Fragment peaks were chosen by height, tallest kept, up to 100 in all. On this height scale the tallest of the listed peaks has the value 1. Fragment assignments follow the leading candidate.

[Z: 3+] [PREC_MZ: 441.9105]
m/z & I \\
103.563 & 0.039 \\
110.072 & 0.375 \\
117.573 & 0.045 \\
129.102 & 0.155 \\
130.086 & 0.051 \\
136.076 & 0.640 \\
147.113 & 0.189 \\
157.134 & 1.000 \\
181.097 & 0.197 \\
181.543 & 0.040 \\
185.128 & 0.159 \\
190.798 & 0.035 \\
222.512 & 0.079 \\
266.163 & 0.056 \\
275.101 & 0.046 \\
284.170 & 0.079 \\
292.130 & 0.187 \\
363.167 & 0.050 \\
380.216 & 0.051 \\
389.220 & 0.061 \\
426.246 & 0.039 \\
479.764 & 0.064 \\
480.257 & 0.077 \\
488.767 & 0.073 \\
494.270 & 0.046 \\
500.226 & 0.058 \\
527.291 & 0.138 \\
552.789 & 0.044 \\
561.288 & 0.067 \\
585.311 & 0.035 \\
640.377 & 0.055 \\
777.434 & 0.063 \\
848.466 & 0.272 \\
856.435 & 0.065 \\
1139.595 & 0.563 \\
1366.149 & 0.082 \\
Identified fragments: 110.072 imm H; 129.102 y1-H2O; 130.086 y1-NH3; 136.076 imm Y; 147.113 y1; 157.134 a2; 185.128 b2; 284.170 y2; 292.130 int. YQ; 363.167 int. YQA; 380.216 y7-H2O²⁺; 389.220 y7²⁺; 426.246 y4; 479.764 y9-H2O²⁺; 480.257 y9-NH3²⁺; 488.767 y9²⁺; 500.226 int. YQAH; 527.291 y5; 561.288 y10-H2O²⁺; 640.377 y6; 777.434 y7; 848.466 y8; 1139.595 y10
Top hit: ALYQAHLTAAHK
Confidence: 99%
Mods: none
Elemental formula: C60H94N18O16
Calculated monoisotopic mass: 1322.7095 Da
Mass error: +0.1 ppm
Matched intensity: 85%
Cleavages seen: 9 of 11
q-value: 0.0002
Protein's organism: Sordaria macrospora
Order not fixed by the main ion series: A1-L2

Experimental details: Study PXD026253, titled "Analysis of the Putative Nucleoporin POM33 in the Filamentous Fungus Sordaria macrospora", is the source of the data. Sample: Sordaria macrospora. Conditions of this sample: material: mycelium; medium: biomalt maize medium (BMM), liquid; time: 3 days growth; extract: anti-TagRFP-T pulldown, in-gel tryptic digest. The protease used was trypsin. MS instrument: Q Exactive HF. The peak lists were processed by MaxQuant, which moves fragments of known charge to their 1+ m/z.